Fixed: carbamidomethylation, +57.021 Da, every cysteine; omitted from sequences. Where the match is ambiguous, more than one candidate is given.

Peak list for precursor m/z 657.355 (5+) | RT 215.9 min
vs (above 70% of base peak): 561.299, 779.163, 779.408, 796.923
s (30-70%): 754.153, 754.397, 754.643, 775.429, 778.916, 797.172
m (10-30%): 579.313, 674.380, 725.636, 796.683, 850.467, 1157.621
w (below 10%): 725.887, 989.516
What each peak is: 561.299: y5, 674.380: y6, 775.429: y7, 989.516: y9, 1157.621: y11, 579.313: y11^2, 850.467: y16^2
Candidates:
* VAVDSGKLDDAAAELKSVLDKPADVTLGEISR [possible, 60%]
* anything else [possible, 40%]
Observed mass: 3281.739 Da

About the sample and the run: Sample: Pseudomonas putida KT2440. Recorded for this sample: strain: PaW85 (KT2440 isogenic); material: whole cells; genotype: rluA deletion; medium: M9 glucose + casamino acids; time: mid-log phase. Protein cleavage by trypsin. Instrument of acquisition: LTQ Orbitrap XL.